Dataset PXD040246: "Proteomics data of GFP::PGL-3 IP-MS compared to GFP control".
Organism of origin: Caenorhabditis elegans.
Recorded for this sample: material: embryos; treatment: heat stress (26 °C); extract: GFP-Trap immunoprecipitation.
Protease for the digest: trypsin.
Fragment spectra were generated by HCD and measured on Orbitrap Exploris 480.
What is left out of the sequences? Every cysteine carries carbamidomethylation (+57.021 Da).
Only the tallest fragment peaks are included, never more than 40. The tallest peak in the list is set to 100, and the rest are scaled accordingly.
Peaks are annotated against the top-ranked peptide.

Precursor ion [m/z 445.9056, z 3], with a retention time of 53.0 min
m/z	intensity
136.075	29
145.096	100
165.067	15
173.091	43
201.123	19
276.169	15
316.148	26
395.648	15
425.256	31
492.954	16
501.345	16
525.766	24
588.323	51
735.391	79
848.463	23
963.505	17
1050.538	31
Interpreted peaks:
- y3, 425.26
- y4, 588.32
- y5, 735.39
- y6, 848.46
- y7, 963.51
- y8, 1050.54
- y8^2, 525.77
- b2, 173.09
- a2, 145.10
- internal LS, 201.12
- internal LSD, 316.15
- immonium Y, 136.08
What it could be:
1) TALSDIFYHLR: 0.99
Molecular formula: C62H94N16O17
Share of listed intensity explained: 86%
Cleavages seen: 7 of 10
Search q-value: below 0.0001
Protein: Ectopic P granules protein 5 (epg-5, Q18892)
Species: Caenorhabditis elegans
Neutral mass: 1334.695 Da
Order not shown by the fragments: T1-A2, H9-R11